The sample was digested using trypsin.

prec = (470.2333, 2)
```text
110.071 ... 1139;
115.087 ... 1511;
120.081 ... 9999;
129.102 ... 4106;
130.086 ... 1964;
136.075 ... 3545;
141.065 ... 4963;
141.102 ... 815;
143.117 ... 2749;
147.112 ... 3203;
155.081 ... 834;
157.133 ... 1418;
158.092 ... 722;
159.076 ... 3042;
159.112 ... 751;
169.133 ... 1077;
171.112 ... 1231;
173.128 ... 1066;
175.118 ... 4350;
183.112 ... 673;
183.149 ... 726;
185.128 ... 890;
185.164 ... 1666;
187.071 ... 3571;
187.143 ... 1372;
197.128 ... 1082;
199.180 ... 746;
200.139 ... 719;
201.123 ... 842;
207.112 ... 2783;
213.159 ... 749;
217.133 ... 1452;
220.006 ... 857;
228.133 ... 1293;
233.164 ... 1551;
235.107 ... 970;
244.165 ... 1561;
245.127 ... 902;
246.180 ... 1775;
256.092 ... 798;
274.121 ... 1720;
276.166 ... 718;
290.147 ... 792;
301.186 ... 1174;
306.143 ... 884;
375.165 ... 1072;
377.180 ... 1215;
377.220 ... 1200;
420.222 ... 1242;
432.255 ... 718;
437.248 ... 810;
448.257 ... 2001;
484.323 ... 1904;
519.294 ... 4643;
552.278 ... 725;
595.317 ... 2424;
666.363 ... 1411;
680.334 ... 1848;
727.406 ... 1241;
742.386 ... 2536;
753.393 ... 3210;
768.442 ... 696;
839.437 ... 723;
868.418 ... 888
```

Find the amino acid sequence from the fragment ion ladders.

The precursor has m/z 470.2333 and charge 2+, which gives a neutral mass of 938.452 Da.

For the y series, read from the C-terminus and start from water plus a proton (19.018):
y1 147.112: +128.094 = K
y2 246.180: +99.068 = V
y3 377.220: +131.040 = M
y4 448.257: +71.037 = A
y5 519.294: +71.037 = A
y6 666.363: +147.069 = F
y7 753.393: +87.030 = S
y8 868.418: +115.025 = D
Last y ion to whole peptide (MH+): 71.04 = A

This spectrum was matched to ADSFAAMVK, which has a computed mass of 938.453 Da.

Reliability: very high
Fragment matches:
mz,ion
120.081,imm. F
129.102,y1-H2O
130.086,y1-NH3
147.112,y1
159.076,a2
187.071,b2
246.180,y2
256.092,b3-H2O
274.121,internal AAM
290.147,internal FAA
306.143,internal SFA
377.180,internal SFAA
377.220,y3
448.257,y4
519.294,y5
666.363,y6
753.393,y7
868.418,y8